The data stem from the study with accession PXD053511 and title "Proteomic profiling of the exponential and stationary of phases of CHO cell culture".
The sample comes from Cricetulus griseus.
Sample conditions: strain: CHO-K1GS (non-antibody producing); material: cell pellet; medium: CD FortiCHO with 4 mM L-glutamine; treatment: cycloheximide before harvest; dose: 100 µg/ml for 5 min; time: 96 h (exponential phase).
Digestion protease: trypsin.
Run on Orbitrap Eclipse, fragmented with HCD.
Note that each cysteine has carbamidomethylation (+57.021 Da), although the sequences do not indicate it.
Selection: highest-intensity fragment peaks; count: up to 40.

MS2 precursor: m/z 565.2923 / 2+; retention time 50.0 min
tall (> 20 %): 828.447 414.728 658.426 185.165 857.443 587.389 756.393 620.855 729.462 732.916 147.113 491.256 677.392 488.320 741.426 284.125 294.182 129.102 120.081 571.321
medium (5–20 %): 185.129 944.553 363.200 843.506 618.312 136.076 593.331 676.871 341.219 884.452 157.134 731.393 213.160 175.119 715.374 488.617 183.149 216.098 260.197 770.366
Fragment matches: 129.102: y1-H2O; 147.113: y1; 260.197: y2; 284.125: b3-H2O; 414.728: y7²⁺; 618.312: y5; 731.393: y6; 828.447: y7
Interpretation: DSVPLDDQLK
Reliability: confident
Precursor mass error: +3.3 ppm
Bonds covered: 5 of 9
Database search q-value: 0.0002
Observed mass: 1128.570 Da
Residues whose order the peaks leave open: D1-V3, D6-Q8
Probable second peptide in the scan: LATNAAVTVLR/2 at m/z 564.84, with 175.119: y1; 185.129: b2; 488.320: y4; 587.389: y5; 658.426: y6; 729.462: y7; 843.506: y8; 944.553: y9